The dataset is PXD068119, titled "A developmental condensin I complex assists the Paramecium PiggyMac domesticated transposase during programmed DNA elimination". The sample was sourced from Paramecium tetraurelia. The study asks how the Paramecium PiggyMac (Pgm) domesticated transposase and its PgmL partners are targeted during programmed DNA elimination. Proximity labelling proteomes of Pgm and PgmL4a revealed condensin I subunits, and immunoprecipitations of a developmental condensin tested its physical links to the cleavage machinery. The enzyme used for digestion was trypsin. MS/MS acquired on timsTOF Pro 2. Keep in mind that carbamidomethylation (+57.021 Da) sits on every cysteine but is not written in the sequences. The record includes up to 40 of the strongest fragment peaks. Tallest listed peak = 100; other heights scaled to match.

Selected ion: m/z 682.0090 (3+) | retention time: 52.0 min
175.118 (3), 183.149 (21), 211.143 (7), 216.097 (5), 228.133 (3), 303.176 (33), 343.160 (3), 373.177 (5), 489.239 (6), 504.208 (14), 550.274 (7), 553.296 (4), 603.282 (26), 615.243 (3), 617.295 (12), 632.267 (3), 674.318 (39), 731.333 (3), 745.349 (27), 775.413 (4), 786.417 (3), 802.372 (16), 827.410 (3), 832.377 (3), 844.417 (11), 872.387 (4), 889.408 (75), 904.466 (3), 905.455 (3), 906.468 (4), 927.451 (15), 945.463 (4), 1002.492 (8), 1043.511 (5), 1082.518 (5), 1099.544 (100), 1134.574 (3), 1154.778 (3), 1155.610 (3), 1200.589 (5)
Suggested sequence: IGM(+15.99)DALQVTPISQANADQR (almost certain)
Precursor error: -0.2 ppm
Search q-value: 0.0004
Stretches of unproven order: I1-A5, A16-D17
Assignments:
1099.544,y10
889.408,y8
674.318,y6
303.176,y2
745.349,b7
603.282,y5
183.149,int PI-CO
802.372,y7
927.451,b9-H2O
504.208,b5
617.295,b6
844.417,b8
1002.492,y9
211.143,int PI
550.274,y10^2
489.239,y4
216.097,int SQ
1082.518,y10-NH3
1200.589,y11
945.463,b9
872.387,y8-NH3
553.296,b6-CH4SO
175.118,y1
228.133,int QV
1155.610,b11